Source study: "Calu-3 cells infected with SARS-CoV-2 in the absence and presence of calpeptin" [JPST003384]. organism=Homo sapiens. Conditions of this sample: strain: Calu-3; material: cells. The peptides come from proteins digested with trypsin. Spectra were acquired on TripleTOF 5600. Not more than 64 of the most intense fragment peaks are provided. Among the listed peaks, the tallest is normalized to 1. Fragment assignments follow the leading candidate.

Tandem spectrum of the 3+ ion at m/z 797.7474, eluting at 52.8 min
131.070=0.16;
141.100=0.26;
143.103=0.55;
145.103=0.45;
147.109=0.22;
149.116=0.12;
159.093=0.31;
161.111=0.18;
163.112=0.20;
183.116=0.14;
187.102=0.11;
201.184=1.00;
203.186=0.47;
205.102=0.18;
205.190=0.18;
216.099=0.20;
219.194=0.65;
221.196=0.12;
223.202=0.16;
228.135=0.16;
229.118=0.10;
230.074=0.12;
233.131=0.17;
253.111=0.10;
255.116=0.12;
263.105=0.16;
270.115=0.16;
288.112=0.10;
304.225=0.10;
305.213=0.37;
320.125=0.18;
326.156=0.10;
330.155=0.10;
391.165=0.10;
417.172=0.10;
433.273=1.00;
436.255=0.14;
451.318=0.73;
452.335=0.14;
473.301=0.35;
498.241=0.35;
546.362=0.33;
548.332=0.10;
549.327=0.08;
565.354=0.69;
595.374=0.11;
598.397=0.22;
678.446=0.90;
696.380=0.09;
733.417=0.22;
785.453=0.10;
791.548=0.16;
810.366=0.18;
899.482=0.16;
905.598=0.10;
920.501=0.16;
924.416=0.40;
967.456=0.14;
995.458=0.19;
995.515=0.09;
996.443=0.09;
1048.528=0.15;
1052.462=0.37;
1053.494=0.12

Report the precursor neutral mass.
2390.220 Da. Working: subtract the proton mass 1.00728 from the m/z, then multiply by 3.

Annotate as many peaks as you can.
* 451.318 = y1 +K[iTRAQ8plex]
* 565.354 = y2 +N
* 678.446 = y3 +L
* 433.273 = b1 +[iTRAQ8plex]-Q
* 546.362 = b2 +L
* 810.366 = b4 +C[Methylthio]D
* 924.416 = b5 +N
* 995.458 = b6 +A
* 1052.462 = b7 +G
* 548.332 = y2-NH3
* 320.125 = int GFD
* 305.213 = cleaved tag

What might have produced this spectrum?
1. [iTRAQ8plex]-QLC[Methylthio]DNAGFDATNILNK[iTRAQ8plex]: secure